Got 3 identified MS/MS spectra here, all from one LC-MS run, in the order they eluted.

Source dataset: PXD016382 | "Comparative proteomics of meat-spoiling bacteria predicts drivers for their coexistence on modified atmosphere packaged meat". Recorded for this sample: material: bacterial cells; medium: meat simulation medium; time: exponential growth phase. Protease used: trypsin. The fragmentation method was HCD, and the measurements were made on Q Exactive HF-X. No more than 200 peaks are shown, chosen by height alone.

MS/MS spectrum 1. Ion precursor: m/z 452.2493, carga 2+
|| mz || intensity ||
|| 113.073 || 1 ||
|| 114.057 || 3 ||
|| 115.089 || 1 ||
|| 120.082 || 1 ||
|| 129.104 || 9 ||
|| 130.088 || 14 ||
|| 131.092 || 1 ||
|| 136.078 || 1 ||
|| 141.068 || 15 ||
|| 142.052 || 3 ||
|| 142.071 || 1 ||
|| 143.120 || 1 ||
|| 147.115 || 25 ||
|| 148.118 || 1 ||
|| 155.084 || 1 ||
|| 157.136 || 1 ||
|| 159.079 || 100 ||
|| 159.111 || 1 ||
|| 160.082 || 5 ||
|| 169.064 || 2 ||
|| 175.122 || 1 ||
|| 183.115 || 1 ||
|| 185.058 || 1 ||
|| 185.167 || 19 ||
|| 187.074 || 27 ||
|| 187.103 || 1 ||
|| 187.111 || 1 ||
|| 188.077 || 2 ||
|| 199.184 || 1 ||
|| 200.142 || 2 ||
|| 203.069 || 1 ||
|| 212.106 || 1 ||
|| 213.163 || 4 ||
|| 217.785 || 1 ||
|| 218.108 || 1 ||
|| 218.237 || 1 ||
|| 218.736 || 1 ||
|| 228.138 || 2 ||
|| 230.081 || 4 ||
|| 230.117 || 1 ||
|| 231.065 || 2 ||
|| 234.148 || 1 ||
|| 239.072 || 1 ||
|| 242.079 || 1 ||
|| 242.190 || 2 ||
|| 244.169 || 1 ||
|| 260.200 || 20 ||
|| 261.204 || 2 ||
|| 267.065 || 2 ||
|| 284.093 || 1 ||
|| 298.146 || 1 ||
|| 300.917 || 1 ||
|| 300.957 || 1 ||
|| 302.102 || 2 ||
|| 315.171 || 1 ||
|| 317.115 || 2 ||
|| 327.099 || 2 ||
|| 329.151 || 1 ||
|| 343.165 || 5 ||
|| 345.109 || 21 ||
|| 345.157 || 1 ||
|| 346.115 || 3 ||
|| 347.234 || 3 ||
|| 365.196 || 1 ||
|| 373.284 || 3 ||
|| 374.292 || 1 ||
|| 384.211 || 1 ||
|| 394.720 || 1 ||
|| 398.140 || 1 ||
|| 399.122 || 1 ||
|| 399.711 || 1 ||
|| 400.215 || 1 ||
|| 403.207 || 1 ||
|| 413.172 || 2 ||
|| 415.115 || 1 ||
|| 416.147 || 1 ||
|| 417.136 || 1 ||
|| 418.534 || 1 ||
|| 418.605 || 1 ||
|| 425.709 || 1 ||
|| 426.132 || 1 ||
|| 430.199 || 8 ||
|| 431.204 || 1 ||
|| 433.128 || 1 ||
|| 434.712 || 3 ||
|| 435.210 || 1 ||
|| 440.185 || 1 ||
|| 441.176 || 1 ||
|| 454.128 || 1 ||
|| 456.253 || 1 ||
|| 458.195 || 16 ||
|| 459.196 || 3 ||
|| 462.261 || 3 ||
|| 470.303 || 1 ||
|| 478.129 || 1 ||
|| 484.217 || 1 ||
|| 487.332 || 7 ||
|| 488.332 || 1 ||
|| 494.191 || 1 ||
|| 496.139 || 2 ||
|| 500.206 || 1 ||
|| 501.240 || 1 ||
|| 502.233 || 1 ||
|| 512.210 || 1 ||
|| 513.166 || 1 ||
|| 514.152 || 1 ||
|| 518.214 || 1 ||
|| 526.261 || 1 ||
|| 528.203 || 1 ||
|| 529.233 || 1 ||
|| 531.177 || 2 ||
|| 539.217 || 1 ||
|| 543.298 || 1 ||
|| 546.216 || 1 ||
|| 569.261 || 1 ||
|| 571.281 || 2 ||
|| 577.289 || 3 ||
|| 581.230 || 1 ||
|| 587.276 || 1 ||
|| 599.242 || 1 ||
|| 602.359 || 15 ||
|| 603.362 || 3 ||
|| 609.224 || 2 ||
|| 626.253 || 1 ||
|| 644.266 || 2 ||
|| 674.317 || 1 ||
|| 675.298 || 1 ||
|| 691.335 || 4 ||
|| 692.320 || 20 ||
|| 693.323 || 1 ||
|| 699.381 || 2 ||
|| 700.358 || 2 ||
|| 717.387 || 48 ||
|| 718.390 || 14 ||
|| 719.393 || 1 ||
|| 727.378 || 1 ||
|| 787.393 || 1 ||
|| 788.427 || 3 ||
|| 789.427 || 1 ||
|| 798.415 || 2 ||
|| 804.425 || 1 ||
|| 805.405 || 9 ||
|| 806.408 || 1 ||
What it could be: {"VLNDDSLK": 0.99}
Modified residues: none | Backbone bonds with an ion: 7 of 7
Assignments:
- y1-H2O, 129.104
- y1-NH3, 130.088
- y1-NH3 isotope, 131.092
- y1, 147.115
- y1 isotope, 148.118
- a2, 185.167
- b2, 213.163
- y2-H2O, 242.190
- y2, 260.200
- y2 isotope, 261.204
- int(LND), 343.165
- int(NDD), 345.109
- int(NDD) isotope, 346.115
- y3, 347.234
- int(LNDD), 458.195
- int(LNDD) isotope, 459.196
- y4, 462.261
- y5, 577.289
- y6, 691.335
- y7-NH3, 787.393
- y7, 804.425
Apparently also in the isolation window: DADDNIIK, 2+, precursor 452.23. Ions: b2 187.074, b3 302.102, y3 373.284, y4 487.332, b5 531.177, y5 602.359, y6 717.387, y7 788.427

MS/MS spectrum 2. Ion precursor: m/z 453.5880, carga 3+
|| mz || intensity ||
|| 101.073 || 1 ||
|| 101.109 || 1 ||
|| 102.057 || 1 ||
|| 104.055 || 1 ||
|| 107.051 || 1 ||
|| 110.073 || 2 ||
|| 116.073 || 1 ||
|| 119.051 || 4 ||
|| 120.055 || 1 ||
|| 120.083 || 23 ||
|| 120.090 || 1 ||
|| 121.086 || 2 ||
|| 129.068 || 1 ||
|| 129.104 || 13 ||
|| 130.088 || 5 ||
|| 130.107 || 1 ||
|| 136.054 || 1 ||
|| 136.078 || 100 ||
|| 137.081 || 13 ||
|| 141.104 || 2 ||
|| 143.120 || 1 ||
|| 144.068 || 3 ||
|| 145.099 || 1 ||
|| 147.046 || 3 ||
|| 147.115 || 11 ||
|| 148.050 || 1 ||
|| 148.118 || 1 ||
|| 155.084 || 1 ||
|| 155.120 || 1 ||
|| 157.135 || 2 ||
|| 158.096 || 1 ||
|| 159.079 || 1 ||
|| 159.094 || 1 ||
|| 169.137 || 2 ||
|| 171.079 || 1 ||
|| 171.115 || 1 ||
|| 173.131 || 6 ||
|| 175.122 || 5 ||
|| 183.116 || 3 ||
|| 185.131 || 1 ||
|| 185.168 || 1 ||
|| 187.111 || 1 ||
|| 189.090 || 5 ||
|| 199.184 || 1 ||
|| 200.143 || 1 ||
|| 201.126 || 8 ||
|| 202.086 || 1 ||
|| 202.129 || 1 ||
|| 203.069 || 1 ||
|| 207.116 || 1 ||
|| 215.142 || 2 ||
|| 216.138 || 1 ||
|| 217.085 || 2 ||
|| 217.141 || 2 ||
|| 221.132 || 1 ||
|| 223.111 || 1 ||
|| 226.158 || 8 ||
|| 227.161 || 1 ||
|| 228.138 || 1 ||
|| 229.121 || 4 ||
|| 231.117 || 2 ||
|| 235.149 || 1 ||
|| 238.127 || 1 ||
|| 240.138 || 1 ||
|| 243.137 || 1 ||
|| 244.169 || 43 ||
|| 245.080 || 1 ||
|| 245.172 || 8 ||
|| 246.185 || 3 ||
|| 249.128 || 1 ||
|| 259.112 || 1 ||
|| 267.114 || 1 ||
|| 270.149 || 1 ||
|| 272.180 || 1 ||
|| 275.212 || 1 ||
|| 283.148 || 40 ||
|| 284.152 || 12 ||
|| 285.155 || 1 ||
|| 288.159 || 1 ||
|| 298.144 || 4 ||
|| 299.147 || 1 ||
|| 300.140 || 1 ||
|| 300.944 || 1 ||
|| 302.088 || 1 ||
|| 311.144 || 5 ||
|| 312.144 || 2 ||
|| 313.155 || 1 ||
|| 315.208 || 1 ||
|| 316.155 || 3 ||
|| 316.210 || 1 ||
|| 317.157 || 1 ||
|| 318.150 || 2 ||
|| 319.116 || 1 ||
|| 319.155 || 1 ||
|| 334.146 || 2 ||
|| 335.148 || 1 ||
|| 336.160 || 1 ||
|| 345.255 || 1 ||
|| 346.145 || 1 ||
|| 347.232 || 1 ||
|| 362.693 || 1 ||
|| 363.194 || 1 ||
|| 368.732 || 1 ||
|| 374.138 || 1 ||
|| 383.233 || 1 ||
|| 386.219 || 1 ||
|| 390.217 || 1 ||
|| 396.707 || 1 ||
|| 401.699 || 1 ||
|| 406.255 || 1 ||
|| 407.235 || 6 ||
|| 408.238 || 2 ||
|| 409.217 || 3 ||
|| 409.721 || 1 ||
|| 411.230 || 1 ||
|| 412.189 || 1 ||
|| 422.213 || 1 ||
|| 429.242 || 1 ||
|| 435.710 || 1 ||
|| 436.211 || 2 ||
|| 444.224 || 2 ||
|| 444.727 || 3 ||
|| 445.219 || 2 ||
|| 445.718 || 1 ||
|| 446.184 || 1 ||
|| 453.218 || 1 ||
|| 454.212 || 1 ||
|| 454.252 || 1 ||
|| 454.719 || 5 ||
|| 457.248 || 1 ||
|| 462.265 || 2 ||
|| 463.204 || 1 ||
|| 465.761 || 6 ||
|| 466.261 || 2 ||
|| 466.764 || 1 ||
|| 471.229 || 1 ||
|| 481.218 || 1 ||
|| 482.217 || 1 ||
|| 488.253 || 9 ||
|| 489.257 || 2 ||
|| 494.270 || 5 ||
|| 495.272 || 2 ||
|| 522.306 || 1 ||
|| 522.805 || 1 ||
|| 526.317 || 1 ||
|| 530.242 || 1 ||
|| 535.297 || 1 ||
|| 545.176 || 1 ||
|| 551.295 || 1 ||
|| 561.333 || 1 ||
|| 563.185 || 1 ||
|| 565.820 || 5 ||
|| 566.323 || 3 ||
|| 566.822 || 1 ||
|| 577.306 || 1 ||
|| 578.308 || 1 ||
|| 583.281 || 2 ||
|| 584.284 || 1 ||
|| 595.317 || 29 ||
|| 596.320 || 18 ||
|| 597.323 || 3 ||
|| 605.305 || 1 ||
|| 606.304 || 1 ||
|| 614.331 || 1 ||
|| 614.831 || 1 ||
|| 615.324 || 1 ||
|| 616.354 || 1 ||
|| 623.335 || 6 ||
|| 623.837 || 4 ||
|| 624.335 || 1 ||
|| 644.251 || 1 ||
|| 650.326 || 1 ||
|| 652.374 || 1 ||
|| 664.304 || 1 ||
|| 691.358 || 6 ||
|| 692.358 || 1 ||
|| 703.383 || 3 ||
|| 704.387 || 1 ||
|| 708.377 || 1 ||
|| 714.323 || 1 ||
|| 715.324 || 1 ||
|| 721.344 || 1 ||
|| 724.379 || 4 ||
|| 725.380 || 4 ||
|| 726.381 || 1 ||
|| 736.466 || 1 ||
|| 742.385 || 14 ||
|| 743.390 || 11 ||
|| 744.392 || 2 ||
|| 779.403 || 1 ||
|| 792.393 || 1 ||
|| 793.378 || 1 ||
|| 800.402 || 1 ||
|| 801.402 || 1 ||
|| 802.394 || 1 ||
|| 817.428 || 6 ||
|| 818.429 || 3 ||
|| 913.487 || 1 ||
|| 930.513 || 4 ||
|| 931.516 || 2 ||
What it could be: {"IDSILNSKPTDR": 0.90}
Modified residues: none | Backbone bonds with an ion: 9 of 11
Assignments:
- Imm-K, 101.109
- y1-NH3, 158.096
- y1, 175.122
- a2, 201.126
- a2 isotope, 202.129
- b2, 229.121
- a3, 288.159
- b3-H2O, 298.144
- b3-H2O isotope, 299.147
- b3, 316.155
- b3 isotope, 317.157
- y7^2, 409.217
- y7^2 isotope, 409.721
- b4-H2O, 411.230
- b4, 429.242
- y8-NH3^2, 457.248
- y8^2, 465.761
- y8^2 isotope, 466.261
- y8^2 2nd isotope, 466.764
- y4-NH3, 471.229
- y4, 488.253
- y4 isotope, 489.257
- y9^2, 522.306
- y9^2 isotope, 522.805
- y10^2, 565.820
- y10^2 isotope, 566.323
- y10^2 2nd isotope, 566.822
- y11-H2O^2, 614.331
- y11-H2O^2 isotope, 614.831
- y5, 616.354
- y11^2, 623.335
- y11^2 isotope, 623.837
- y11^2 2nd isotope, 624.335
- y6, 703.383
- y6 isotope, 704.387
- y7-NH3, 800.402
- y7-NH3 isotope, 801.402
- y7, 817.428
- y7 isotope, 818.429
- y8-NH3, 913.487
- y8, 930.513
- y8 isotope, 931.516
Apparently also in the isolation window: YFTSYPK, 2+, precursor 453.23. Ions: y1 147.115, y2 244.169, b2 311.144, y3 407.235, y4 494.270, y5 595.317, y6 742.385

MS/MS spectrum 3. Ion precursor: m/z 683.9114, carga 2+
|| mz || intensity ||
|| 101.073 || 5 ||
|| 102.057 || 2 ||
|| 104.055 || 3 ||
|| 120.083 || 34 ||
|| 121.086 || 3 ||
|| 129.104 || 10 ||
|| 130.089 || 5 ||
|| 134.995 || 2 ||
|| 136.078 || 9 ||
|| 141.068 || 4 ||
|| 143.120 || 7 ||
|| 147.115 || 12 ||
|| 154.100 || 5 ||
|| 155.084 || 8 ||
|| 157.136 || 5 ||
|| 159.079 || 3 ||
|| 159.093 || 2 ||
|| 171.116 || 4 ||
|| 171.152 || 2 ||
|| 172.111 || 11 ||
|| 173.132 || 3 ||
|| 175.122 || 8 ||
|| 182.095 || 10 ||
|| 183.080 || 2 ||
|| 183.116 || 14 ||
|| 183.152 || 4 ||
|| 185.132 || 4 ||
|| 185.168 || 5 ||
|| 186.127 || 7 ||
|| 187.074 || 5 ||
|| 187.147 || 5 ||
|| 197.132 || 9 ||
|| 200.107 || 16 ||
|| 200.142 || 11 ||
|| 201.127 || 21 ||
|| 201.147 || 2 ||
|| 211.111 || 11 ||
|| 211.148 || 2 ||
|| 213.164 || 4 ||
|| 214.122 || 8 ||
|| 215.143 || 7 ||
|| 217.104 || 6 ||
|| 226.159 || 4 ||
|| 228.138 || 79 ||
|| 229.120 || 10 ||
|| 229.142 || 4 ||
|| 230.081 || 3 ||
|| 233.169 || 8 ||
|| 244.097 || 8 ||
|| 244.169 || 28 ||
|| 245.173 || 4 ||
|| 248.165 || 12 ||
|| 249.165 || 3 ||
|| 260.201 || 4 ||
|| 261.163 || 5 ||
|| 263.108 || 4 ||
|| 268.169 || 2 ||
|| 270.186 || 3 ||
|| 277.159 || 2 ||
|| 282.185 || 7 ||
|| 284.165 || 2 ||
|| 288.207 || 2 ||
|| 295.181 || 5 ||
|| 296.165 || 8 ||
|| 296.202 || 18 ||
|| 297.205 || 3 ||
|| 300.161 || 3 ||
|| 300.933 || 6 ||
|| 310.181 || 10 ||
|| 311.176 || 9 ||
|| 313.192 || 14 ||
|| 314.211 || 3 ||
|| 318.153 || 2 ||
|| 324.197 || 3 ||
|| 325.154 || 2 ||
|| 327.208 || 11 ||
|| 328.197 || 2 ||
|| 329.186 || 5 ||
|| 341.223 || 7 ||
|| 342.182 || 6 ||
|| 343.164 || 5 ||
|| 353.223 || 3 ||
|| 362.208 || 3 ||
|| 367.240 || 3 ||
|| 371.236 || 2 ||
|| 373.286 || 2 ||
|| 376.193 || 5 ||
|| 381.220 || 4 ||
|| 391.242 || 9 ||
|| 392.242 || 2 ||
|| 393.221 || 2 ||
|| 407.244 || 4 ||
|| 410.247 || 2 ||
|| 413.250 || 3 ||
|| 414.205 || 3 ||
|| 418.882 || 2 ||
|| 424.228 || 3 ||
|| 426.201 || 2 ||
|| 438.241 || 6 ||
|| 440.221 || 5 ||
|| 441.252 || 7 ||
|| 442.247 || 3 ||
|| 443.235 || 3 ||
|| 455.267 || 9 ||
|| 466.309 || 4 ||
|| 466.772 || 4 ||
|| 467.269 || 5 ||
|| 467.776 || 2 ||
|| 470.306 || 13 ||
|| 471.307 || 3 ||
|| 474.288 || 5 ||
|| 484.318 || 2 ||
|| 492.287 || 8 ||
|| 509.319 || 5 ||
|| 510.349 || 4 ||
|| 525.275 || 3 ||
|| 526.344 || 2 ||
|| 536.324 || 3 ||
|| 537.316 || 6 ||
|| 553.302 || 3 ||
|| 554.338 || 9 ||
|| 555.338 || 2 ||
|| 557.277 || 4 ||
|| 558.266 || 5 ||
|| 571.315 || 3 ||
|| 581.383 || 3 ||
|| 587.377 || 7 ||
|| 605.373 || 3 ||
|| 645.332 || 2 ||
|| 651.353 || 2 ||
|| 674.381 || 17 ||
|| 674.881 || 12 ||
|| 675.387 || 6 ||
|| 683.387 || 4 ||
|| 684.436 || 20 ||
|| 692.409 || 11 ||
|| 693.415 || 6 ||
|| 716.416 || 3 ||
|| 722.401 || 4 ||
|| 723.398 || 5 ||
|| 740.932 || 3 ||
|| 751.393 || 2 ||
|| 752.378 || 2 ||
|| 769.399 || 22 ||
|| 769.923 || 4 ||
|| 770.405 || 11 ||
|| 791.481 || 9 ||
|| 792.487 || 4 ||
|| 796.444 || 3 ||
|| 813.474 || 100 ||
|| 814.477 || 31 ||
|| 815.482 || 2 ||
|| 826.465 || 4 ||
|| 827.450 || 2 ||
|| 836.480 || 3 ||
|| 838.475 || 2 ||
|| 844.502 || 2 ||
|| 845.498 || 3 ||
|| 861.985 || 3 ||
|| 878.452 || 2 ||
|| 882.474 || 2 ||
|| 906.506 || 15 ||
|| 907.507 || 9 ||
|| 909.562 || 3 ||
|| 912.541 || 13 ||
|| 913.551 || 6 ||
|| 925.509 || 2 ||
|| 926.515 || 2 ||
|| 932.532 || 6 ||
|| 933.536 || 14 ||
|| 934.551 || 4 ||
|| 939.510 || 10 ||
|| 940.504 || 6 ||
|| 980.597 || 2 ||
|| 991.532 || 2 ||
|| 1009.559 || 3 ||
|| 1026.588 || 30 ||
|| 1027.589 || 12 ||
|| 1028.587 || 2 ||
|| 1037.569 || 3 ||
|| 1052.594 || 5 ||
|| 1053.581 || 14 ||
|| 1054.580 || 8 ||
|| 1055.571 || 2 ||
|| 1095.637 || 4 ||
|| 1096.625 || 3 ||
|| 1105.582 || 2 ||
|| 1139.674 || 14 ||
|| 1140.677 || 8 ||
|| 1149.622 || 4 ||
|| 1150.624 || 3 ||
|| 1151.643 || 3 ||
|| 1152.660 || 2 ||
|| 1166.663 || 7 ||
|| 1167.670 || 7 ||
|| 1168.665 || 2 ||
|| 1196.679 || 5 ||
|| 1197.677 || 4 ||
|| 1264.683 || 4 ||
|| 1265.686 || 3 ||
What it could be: {"LNINVPEIWIR": 0.90}
Modified residues: none | Backbone bonds with an ion: 9 of 10
Assignments:
- Imm-E, 102.057
- Imm-W, 159.093
- y1, 175.122
- a2, 200.142
- a2 isotope, 201.147
- b2-NH3, 211.111
- b2, 228.138
- b2 isotope, 229.142
- y2, 288.207
- int(NVP), 311.176
- b3-NH3, 324.197
- int(INV), 327.208
- b3, 341.223
- int(NIN), 342.182
- y6^2, 407.244
- b4-NH3, 438.241
- int(NVPE), 440.221
- int(NINV), 441.252
- b4, 455.267
- y3, 474.288
- a5, 526.344
- b5-H2O, 536.324
- b5-NH3, 537.316
- b5, 554.338
- b5 isotope, 555.338
- y4, 587.377
- y5, 716.416
- y6-NH3, 796.444
- y6, 813.474
- y6 isotope, 814.477
- y6 2nd isotope, 815.482
- y7, 912.541
- y7 isotope, 913.551
- y8-NH3, 1009.559
- y8, 1026.588
- y8 isotope, 1027.589
- y8 2nd isotope, 1028.587
- y9, 1139.674
- y9 isotope, 1140.677
Apparently also in the isolation window: QALFDVSLTFPK, 2+, precursor 683.38. Ions: y1 147.115, b2 200.107, y2 244.169, b3 313.192, y3 391.242, y4 492.287, y5 605.373, y6 692.409, y7 791.481, y8 906.506, y9 1053.581, y10 1166.663